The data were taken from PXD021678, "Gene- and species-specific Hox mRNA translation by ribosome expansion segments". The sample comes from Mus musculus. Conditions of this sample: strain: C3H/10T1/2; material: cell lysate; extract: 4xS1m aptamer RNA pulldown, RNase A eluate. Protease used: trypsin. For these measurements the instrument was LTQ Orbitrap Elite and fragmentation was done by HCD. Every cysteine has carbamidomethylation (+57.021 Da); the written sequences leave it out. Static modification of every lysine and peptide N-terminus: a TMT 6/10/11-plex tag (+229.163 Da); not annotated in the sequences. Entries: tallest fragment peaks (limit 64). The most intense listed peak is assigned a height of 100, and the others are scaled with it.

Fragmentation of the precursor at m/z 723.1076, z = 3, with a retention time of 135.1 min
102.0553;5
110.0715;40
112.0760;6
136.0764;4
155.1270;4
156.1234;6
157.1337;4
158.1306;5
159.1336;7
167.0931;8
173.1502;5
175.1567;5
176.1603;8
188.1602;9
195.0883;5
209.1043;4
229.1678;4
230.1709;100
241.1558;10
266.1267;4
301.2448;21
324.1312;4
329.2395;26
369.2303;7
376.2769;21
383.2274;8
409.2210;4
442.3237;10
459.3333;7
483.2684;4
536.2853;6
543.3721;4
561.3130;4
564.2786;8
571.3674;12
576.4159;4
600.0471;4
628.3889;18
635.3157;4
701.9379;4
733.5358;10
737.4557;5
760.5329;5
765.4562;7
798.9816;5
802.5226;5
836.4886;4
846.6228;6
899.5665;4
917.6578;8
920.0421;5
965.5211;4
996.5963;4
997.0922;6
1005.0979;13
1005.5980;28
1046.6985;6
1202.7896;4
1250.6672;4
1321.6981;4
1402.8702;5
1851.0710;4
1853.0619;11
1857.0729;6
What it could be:
1. SKNWEM[Oxidation]AIKK (prob. 15%)
2. SKNW[Oxidation]EMAIKK (prob. 15%)
Positional isomers that this scan does not fully resolve.
Measured neutral mass: 2166.301 Da
Peak identities under the best match:
102.0553;5 <E immonium>
110.0715;40 <n/a>
112.0760;6 <n/a>
136.0764;4 <n/a>
155.1270;4 <n/a>
156.1234;6 <n/a>
157.1337;4 <n/a>
158.1306;5 <n/a>
159.1336;7 <n/a>
167.0931;8 <n/a>
173.1502;5 <n/a>
175.1567;5 <n/a>
176.1603;8 <n/a>
188.1602;9 <n/a>
195.0883;5 <n/a>
209.1043;4 <n/a>
229.1678;4 <n/a>
230.1709;100 <whole tag>
241.1558;10 <n/a>
266.1267;4 <n/a>
301.2448;21 <n/a>
324.1312;4 <n/a>
329.2395;26 <n/a>
369.2303;7 <n/a>
376.2769;21 <y(1)>
383.2274;8 <n/a>
409.2210;4 <n/a>
442.3237;10 <n/a>
459.3333;7 <y(4)(2+)>
483.2684;4 <n/a>
536.2853;6 <n/a>
543.3721;4 <n/a>
561.3130;4 <n/a>
564.2786;8 <n/a>
571.3674;12 <n/a>
576.4159;4 <n/a>
600.0471;4 <n/a>
628.3889;18 <n/a>
635.3157;4 <n/a>
701.9379;4 <n/a>
733.5358;10 <y(2)>
737.4557;5 <n/a>
760.5329;5 <n/a>
765.4562;7 <n/a>
798.9816;5 <n/a>
802.5226;5 <n/a>
836.4886;4 <n/a>
846.6228;6 <y(3)>
899.5665;4 <n/a>
917.6578;8 <y(4)>
920.0421;5 <n/a>
965.5211;4 <n/a>
996.5963;4 <n/a>
997.0922;6 <n/a>
1005.0979;13 <n/a>
1005.5980;28 <n/a>
1046.6985;6 <n/a>
1202.7896;4 <n/a>
1250.6672;4 <b(6)>
1321.6981;4 <b(7)>
1402.8702;5 <n/a>
1851.0710;4 <n/a>
1853.0619;11 <n/a>
1857.0729;6 <n/a>